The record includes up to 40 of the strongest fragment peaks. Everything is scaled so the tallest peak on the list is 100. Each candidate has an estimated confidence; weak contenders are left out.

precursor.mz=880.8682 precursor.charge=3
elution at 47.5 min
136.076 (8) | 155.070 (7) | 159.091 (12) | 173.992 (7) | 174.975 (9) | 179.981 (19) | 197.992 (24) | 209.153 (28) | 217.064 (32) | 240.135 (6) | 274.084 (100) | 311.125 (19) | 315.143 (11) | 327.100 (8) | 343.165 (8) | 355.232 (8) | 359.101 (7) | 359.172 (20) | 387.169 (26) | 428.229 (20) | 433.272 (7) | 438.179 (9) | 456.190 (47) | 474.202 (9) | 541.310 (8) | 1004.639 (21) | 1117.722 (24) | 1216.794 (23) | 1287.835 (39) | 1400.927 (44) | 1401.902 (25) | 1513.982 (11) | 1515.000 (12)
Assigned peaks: b3 274.08 | b5-H2O 456.19 | y13 1400.93 | y12 1287.84 | b2 217.06 | b4 387.17 | y10 1117.72 | y11 1216.79 | y9 1004.64 | int. IWQ 428.23 | a4 359.17 | Imm-W 159.09 | int. WQ 315.14 | y14 1513.98 | b5 474.20 | int. QLL 355.23 | int. IWQL 541.31 | y4 433.27
Peptide: (+27.99)-MGGISIWQLLIIAVIVVLLFGTKK
Confidence in the match: 40%

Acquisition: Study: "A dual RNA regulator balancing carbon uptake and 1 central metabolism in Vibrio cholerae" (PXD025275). The analysed material came from Vibrio cholerae O1 biovar El Tor str. N16961. Co-immunoprecipitation proteomics to identify proteins binding the small protein VcdP in Vibrio cholerae. Wild-type cells carrying an empty vector control or a SPA-tagged VcdP over-expression plasmid were pulled down with anti-FLAG antibody, in three replicates each. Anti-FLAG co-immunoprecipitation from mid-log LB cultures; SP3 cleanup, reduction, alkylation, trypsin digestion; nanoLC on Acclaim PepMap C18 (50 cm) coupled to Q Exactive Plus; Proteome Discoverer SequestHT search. Sample conditions: material: cell lysate immunoprecipitate; genotype: wild type with empty vector control; treatment: anti-FLAG pull-down; medium: LB; time: mid-log phase. Proteins were proteolysed with trypsin. Spectra from Q Exactive Plus, fragmentation method HCD.